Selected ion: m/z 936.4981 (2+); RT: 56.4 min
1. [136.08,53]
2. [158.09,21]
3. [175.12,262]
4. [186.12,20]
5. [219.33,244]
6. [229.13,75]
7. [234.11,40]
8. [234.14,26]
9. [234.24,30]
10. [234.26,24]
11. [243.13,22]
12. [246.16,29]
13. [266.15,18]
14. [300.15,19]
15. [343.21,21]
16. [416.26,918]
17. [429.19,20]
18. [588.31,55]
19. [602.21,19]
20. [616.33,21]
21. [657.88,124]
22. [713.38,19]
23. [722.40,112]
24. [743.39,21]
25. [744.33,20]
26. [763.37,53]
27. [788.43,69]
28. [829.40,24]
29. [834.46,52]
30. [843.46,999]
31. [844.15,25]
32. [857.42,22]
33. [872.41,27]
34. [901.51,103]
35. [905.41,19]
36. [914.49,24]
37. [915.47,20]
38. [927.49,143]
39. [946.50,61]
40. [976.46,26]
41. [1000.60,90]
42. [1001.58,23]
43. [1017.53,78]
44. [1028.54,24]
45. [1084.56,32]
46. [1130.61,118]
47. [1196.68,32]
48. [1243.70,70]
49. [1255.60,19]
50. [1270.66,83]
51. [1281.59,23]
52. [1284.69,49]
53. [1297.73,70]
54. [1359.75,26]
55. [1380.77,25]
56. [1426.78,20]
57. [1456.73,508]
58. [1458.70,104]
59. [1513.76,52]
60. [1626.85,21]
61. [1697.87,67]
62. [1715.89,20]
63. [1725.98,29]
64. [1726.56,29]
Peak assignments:
158.09	y1-NH3
175.12	y1
229.13	y2-NH3
243.13	LE internal
246.16	y2
300.15	b3
416.26	y4
429.19	b4
588.31	y6
657.88	y13++
722.40	y14++
788.43	y8
834.46	y16-H2O++
843.46	y16++
872.41	b8
901.51	y9
927.49	precursor-H2O++
1084.56	b10
1196.68	y12-NH3
1284.69	b12
1297.73	y13-NH3
1426.78	y14-NH3
1456.73	b14
1513.76	b15
1626.85	b16
1697.87	b17
Sequences that fit:
1. ADLEETGRVLSIGDGIAR [99%]
Error: +3.6 ppm; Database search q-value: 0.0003; Protein match: ATP synthase subunit alpha, mitochondrial (blw, P35381); Taxon: Drosophila melanogaster; Neutral mass: 1870.982 Da; Residues whose order the peaks leave open: A1-D2, T6-R8, S11-I12, G13-D14
Likely interfering peptide: ESNYHLLASVQQSIER, 2+, precursor 937.48. Ions: b6 744.33, b7 857.42, y9 1017.53, y10 1130.61, y11 1243.70

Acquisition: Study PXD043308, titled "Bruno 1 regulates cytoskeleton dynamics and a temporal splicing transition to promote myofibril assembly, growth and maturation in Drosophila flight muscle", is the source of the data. Sample source (organism): Drosophila melanogaster. Recorded for this sample: material: flight muscle. Digestion enzyme: trypsin. Spectra from Q Exactive HF, fragmentation method HCD.